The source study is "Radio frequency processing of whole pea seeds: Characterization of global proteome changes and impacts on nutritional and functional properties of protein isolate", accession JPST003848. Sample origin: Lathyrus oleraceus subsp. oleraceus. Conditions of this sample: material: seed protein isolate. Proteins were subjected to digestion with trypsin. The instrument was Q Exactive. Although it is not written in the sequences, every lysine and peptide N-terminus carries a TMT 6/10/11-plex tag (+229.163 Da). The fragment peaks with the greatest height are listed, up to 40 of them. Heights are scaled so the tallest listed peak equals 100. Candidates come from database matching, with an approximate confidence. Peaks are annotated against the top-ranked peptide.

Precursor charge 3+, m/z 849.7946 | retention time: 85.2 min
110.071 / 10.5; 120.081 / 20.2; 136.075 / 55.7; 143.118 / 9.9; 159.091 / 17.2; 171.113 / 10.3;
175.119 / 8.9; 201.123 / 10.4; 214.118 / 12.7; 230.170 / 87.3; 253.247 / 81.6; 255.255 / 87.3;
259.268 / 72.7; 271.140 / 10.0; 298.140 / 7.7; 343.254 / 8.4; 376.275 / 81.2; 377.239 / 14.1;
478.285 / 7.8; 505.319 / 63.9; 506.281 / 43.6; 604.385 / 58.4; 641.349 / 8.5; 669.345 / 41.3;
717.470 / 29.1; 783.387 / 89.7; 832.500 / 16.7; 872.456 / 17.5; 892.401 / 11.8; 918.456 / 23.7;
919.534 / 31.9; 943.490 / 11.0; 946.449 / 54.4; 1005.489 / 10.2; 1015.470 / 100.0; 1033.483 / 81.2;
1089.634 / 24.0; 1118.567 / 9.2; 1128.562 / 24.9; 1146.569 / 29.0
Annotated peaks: 376.275: y1 | 505.319: y2 | 604.385: y3 | 717.470: y4 | 832.500: y5 | 919.534: y6 | 1089.634: y8 | 377.239: b1 | 506.281: b2 | 669.345: b3 | 783.387: b4 | 946.449: b5 | 1033.483: b6 | 1146.569: b7 | 1015.470: b6-H2O | 1128.562: b7-H2O | 478.285: a2 | 641.349: a3 | 918.456: a5 | 1005.489: a6 | 1118.567: a7 | 143.118: GI-CO internal | 171.113: GI internal | 201.123: SI internal | 214.118: VGG internal | 271.140: GGVG internal | 120.081: immonium F | 136.075: immonium Y | 230.170: whole tag
Call: FEYNYSIVGGVGISDIVEK
Probability correct: 99%
Lower-ranked matches: none found
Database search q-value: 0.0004
Protein's organism: Pisum sativum